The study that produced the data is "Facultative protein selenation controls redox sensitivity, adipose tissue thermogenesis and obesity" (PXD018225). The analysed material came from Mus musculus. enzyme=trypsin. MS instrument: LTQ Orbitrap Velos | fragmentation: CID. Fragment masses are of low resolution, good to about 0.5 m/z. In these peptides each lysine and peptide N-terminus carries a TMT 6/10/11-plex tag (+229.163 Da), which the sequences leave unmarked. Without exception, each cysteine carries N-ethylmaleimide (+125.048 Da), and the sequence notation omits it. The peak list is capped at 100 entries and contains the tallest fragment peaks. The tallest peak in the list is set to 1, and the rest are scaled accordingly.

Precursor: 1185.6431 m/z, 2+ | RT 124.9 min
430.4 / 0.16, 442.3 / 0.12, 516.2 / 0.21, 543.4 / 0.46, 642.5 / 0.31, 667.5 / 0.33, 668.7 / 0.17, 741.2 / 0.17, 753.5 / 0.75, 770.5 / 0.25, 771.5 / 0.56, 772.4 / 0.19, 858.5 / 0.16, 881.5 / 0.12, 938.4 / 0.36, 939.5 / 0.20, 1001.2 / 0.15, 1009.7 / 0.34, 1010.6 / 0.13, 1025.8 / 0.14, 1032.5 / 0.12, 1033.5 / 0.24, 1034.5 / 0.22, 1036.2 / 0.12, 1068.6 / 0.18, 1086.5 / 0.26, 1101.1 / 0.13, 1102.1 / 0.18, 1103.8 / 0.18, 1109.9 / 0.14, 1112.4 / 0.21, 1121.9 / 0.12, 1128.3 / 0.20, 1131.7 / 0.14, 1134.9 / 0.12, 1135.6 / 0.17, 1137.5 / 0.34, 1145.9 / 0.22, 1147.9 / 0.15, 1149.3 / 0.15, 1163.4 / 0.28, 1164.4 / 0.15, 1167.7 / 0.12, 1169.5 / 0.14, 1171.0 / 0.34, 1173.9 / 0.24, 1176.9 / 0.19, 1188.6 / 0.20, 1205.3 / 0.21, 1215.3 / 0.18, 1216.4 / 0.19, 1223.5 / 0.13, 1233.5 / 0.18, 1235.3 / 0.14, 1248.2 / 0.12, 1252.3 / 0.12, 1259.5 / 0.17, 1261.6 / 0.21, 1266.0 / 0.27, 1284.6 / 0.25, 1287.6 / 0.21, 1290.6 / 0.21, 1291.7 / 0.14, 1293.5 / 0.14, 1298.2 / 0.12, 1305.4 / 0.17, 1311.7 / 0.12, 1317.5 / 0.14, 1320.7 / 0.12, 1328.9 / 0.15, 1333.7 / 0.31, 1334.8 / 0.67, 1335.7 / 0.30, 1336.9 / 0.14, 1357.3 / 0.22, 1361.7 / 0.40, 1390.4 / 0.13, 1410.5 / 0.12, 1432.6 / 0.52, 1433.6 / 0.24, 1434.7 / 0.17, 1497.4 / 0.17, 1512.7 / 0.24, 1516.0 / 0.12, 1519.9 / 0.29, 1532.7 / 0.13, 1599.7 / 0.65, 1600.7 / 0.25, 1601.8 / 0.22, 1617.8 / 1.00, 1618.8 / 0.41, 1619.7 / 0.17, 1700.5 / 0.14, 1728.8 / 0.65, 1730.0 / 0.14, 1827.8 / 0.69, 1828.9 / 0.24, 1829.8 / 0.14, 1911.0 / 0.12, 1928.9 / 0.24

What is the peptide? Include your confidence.
ISIVESCFGAAGQPLTIPGR
Posterior probability: 99%

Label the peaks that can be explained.
430.4: b2 | 442.3: y4 | 543.4: y5 or b3 | 642.5: b4 | 753.5: y7 | 771.5: b5 | 772.4: b5 isotope | 858.5: b6 | 881.5: y8 | 938.4: y9 | 939.5: y9 isotope | 1009.7: y10 | 1010.6: y10 isotope | 1068.6: b7-H2O | 1086.5: b7 | 1137.5: y12 | 1176.9: prec-H2O++ | 1233.5: b8 | 1284.6: y13 | 1290.6: b9 | 1291.7: b9 isotope | 1361.7: b10 | 1432.6: b11 | 1433.6: b11 isotope | 1512.7: y14 | 1599.7: y15 | 1600.7: y15 isotope | 1617.8: b13 | 1618.8: b13 isotope | 1728.8: y16 | 1730.0: y16 isotope | 1827.8: y17 | 1828.9: y17 isotope | 1911.0: b16-H2O | 1928.9: b16